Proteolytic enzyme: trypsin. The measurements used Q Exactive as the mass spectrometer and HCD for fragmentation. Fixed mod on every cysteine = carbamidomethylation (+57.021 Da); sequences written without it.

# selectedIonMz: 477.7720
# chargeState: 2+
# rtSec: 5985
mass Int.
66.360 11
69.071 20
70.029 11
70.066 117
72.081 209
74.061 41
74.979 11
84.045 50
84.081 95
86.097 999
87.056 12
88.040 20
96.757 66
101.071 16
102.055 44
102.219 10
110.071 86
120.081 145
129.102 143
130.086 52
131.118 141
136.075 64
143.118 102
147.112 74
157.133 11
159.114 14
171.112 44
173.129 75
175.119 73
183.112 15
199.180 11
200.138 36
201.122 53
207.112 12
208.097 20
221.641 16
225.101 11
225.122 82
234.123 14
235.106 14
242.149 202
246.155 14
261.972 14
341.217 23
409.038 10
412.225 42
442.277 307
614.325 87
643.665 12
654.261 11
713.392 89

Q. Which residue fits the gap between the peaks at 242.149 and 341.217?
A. A difference of 99.068 is observed; it matches valine (V), residue mass 99.068.

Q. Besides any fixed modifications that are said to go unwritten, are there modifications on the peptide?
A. No, none.

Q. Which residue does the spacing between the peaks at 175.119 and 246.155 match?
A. The residue mass of alanine (A) is 71.037, which matches the gap of 71.036.

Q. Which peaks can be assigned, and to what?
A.
mz,ion
70.066,P immonium
72.081,V immonium
84.045,Q-NH3 immonium
86.097,L/I immonium
88.040,D immonium
101.071,Q immonium
143.118,internal VA-CO
171.112,internal VA
175.119,y1
221.641,y4++
225.122,b2-NH3
242.149,b2
246.155,y2
341.217,b3
412.225,y8-H2O++
442.277,y4
614.325,y6
713.392,y7

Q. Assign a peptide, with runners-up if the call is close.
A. IQVGDPVAR, almost certain

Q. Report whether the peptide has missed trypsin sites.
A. No site was missed.

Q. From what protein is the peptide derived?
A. DNA-directed RNA polymerases I, II, and III subunit RPABC1 (TRIADDRAFT_38029, B3S3Q9, Trichoplax adhaerens), residues 173 to 181.